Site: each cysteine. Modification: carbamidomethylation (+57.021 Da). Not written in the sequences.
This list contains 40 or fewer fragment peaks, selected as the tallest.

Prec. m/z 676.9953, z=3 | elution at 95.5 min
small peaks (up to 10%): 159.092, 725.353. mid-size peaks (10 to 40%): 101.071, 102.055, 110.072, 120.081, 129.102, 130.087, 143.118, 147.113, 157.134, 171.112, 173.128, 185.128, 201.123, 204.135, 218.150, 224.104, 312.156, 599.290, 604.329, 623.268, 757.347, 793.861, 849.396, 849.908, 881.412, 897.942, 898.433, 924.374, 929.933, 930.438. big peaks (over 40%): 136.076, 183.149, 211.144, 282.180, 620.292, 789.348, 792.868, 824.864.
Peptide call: AVPLAPGRDLDWDEEM[Oxidation]AK
Assignment confidence: very likely
Molecular formula: C88H137N23O30S
Precursor error: +0.9 ppm
Matched intensity: 54%
Bonds covered: 8 of 17
Protein match: Acyl-CoA synthetase short-chain family member 3, mitochondrial (ACSS3, Q9H6R3)
Protein positions: 262-279
Neutral mass: 2027.964 Da
Residues whose order the peaks leave open: A1-V2, P6-D11, W12-D13, E14-M16
Peak assignments: 789.348 y13^2+ | 824.864 y14^2+ | 792.868 y14-CH4SO^2+ | 620.292 y16^3+ | 282.180 internal PLA | 129.102 y1-H2O | 143.118 a2 | 881.412 y15^2+ | 757.347 y13-CH4SO^2+ | 930.438 y16^2+ 13C | 147.113 y1 | 929.933 y16^2+ | 130.087 y1-NH3 | 201.123 y2-NH3 | 171.112 b2 | 102.055 imm(E) | 623.268 y5 | 218.150 y2 | 924.374 y7 | 159.092 imm(W)

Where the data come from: The sample analysed here came from Homo sapiens. Recorded for this sample: method: Q Exactive, LC-MS/MS. Fragmented using HCD.